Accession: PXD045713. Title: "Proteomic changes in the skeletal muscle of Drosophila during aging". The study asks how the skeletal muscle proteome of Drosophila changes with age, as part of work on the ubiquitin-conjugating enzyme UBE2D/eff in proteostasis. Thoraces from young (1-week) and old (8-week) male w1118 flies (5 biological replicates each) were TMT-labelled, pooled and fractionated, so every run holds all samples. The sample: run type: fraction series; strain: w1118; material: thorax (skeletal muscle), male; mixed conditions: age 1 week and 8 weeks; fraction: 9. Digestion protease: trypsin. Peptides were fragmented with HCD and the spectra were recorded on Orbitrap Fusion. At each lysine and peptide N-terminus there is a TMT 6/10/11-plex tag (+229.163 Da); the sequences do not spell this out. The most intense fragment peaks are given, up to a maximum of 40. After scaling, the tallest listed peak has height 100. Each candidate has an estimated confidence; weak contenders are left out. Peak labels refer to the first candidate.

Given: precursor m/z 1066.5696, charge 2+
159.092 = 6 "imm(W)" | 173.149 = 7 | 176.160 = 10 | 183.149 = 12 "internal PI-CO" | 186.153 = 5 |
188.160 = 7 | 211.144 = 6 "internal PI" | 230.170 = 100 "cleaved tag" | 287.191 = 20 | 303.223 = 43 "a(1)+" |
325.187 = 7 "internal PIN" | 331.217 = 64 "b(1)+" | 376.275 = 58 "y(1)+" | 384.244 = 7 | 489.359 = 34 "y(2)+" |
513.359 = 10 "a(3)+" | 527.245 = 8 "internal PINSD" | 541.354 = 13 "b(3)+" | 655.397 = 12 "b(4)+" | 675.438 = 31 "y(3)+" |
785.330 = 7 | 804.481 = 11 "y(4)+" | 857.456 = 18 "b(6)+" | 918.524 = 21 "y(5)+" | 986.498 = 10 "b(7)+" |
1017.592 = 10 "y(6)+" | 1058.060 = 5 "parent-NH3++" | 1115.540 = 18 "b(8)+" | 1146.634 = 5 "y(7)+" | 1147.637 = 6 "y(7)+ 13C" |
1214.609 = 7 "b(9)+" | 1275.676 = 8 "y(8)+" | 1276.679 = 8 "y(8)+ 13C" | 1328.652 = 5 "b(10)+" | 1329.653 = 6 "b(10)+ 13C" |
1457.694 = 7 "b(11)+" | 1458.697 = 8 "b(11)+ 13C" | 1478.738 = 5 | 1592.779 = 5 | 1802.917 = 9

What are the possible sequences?
1. TPINSDEEVNEWLK - near certain

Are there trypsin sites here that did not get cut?
There are none.

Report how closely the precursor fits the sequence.
A theoretical m/z of 1066.5674 puts the error at +2.0 ppm.